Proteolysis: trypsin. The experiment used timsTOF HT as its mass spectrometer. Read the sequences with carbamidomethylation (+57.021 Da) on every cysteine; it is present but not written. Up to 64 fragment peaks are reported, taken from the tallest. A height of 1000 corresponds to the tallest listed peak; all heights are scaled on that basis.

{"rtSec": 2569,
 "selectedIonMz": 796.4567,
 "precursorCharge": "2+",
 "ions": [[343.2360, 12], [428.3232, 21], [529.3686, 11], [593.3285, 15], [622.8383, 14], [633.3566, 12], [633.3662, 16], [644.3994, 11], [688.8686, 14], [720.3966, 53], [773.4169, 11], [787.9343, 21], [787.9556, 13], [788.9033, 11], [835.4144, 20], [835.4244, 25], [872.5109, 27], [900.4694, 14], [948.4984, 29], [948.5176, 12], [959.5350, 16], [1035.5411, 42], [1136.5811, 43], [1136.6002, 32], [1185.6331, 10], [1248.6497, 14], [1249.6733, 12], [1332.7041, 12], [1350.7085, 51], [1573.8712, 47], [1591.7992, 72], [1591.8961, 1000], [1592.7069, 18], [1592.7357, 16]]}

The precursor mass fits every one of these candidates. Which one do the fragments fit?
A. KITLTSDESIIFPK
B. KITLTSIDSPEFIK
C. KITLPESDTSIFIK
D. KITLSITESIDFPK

Choice B, KITLTSIDSPEFIK. Ion types: b and y; matched: 7 for A, 15 for B, 7 for C and 5 for D.

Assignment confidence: 0.99
Matched peaks:
- b3, 343.2360
- b11 2+, 593.3285
- y5, 633.3566
- b6, 644.3994
- y6, 720.3966
- prec-NH3 2+, 787.9343
- y7, 835.4244
- b8, 872.5109
- y8, 948.4984
- b9, 959.5350
- y9, 1035.5411
- y10, 1136.5811
- b11, 1185.6331
- y11, 1249.6733
- b12, 1332.7041
- y12, 1350.7085
- prec, 1591.8961